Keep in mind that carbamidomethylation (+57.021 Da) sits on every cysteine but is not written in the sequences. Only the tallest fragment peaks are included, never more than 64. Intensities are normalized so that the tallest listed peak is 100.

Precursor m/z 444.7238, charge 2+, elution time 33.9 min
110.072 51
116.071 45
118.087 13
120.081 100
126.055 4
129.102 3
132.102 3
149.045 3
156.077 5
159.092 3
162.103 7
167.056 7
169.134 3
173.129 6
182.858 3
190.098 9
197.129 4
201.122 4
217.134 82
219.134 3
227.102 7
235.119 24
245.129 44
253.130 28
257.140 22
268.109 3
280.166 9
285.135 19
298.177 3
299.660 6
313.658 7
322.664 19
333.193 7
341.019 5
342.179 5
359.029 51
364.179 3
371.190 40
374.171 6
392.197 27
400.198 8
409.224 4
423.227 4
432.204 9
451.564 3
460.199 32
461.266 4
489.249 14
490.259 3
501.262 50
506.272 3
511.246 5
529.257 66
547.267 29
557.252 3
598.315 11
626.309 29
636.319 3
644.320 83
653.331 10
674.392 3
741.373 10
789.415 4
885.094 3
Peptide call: FPPFFHP
ID confidence: firm, 99%
PTMs: none
Monoisotopic mass: 887.4330 Da
Backbone bonds with an ion: 6 of 6
Neutral mass: 887.433 Da
Identified fragments:
110.072 51 Imm-H
116.071 45 y1
118.087 13 ?
120.081 100 Imm-F
126.055 4 ?
129.102 3 ?
132.102 3 ?
149.045 3 ?
156.077 5 ?
159.092 3 ?
162.103 7 ?
167.056 7 ?
169.134 3 ?
173.129 6 ?
182.858 3 ?
190.098 9 ?
197.129 4 ?
201.122 4 ?
217.134 82 a2
219.134 3 ?
227.102 7 ?
235.119 24 y2-H2O
245.129 44 b2
253.130 28 y2
257.140 22 internal FH-CO
268.109 3 ?
280.166 9 ?
285.135 19 internal FH
298.177 3 ?
299.660 6 ?
313.658 7 ?
322.664 19 y5²⁺
333.193 7 ?
341.019 5 ?
342.179 5 b3
359.029 51 ?
364.179 3 ?
371.190 40 y6²⁺
374.171 6 ?
392.197 27 internal PFF
400.198 8 y3
409.224 4 ?
423.227 4 ?
432.204 9 internal FFH
451.564 3 ?
460.199 32 ?
461.266 4 ?
489.249 14 b4
490.259 3 ?
501.262 50 ?
506.272 3 ?
511.246 5 ?
529.257 66 y4-H2O
547.267 29 y4
557.252 3 ?
598.315 11 ?
626.309 29 internal PPFFH
636.319 3 b5
644.320 83 y5
653.331 10 ?
674.392 3 ?
741.373 10 y6
789.415 4 ?
885.094 3 ?

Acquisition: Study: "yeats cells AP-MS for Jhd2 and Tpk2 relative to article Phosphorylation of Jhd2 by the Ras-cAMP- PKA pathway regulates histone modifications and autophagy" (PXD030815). The sample derives from Saccharomyces cerevisiae. Conditions of this sample: material: affinity-purified protein complexes from cell lysate; medium: YPD rich medium; time: grown to OD600 1.0; extract: anti-FLAG or IgG bead affinity purification, on-bead trypsin digest. Enzyme: trypsin. Fragment spectra were generated by HCD and measured on Q Exactive HF.